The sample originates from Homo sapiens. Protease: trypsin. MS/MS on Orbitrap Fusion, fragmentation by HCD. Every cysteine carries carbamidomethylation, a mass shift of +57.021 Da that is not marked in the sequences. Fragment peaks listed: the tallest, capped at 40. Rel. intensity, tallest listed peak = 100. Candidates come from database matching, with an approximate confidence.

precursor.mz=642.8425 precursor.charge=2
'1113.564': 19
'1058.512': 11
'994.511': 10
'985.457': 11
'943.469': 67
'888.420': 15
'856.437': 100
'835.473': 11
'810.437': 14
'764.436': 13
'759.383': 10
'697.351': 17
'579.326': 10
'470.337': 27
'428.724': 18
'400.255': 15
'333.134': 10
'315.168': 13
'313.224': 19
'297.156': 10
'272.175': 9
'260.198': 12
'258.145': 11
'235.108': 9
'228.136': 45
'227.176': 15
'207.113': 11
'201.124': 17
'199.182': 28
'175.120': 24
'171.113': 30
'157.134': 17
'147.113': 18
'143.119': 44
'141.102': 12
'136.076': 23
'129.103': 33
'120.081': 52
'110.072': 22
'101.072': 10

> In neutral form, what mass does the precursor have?
In daltons, 1283.670, from (m/z − 1.00728) × 2.

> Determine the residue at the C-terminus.
The residue is lysine (K).

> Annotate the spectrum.
147.113 → y1 +K
260.198 → y2 +L
470.337 → y4 +PL
764.436 → y6 +YM
835.473 → y7 +A
235.108 → b2 +FS
129.103 → y1-H2O
207.113 → a2
120.081 → imm(F)
136.076 → imm(Y)

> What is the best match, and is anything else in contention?
FSTNAYMPLLK (prob. 99%)

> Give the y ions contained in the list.
y1, y2, y4, y6 and y7.